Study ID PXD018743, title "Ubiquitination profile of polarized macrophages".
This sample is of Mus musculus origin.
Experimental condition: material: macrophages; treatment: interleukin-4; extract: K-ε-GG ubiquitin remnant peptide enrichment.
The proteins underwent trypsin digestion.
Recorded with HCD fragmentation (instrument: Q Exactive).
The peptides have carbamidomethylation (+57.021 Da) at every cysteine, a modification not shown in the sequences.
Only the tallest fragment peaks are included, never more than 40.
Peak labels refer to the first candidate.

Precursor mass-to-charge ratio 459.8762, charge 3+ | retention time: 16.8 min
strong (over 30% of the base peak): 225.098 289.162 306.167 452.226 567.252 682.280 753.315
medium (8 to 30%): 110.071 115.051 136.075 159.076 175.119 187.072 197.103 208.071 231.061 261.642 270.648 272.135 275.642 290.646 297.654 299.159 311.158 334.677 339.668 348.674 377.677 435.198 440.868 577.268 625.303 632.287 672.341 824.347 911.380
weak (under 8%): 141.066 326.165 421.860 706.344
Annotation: y1 175.119, y2 289.162, y3 452.226, y4 567.252, y5 682.280, y6 753.315, y7 824.347, y8 911.380, y9²⁺ 577.268, b2 225.098, b5 625.303, b6²⁺ 348.674, y2-NH3 272.135, y3-NH3 435.198, b6-H2O²⁺ 339.668, a2 197.103, internal-SA-H2O 141.066, internal-SA 159.076, internal-AD 187.072, internal-DD 231.061, imm(H) 110.071, imm(Y) 136.075
Putative peptide: SHK(gg)SAADDYNR
Match confidence: 99%
Alternative assignments: none in contention
Molecular formula: C55H84N20O22
Monoisotopic mass: 1376.6069 Da
Precursor mass error: -0.1 ppm
Share of listed intensity explained: 71%
Cleavages seen: 9 of 10
Observed mass: 1376.607 Da